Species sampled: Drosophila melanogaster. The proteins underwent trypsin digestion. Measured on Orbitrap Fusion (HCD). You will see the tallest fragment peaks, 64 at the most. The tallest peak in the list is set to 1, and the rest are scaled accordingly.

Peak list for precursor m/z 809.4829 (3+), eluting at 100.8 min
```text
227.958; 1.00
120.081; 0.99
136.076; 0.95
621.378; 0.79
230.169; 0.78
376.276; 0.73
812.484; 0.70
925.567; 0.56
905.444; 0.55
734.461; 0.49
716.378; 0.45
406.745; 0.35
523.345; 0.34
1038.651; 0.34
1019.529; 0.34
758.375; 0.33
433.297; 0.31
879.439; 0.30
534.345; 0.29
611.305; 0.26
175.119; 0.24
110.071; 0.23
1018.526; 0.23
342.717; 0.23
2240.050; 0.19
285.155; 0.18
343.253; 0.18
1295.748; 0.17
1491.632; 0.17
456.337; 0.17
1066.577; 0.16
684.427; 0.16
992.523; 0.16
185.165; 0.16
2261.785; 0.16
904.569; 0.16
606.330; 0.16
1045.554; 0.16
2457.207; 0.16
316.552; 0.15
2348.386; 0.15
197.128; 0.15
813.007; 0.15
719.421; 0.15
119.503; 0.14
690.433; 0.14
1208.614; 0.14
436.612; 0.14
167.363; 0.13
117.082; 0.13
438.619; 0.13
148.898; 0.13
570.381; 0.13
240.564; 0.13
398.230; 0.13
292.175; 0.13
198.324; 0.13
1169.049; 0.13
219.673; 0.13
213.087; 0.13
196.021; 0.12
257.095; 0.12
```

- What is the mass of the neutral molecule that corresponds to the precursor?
  In daltons, 2425.427, from (m/z − 1.00728) × 3.

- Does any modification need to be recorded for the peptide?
  Yes. Modification list: a TMT 6/10/11-plex tag on the N-terminus and a TMT 6/10/11-plex tag on K18.

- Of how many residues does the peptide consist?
  18 residues in total.

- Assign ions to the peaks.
  intact tag 230.169
int. ING 285.155
b1 343.253
y1 376.276
y2 433.297
b2 456.337
y3 534.345
b3 570.381
y4 621.378
b4 684.427
y5 734.461
b5 812.484
y7 904.569
b6 925.567
b7 1038.651
b9 1295.748

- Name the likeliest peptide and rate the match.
  (tmt)-LINNQILEQINGIISTGK(tmt) (very high)

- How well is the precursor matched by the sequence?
  From the calculated m/z, 809.4843, an error of -1.7 ppm follows.

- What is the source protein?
  Serine/threonine-protein kinase RIO3 (Dmel\CG3008, Q9VR42), residues 269 to 286.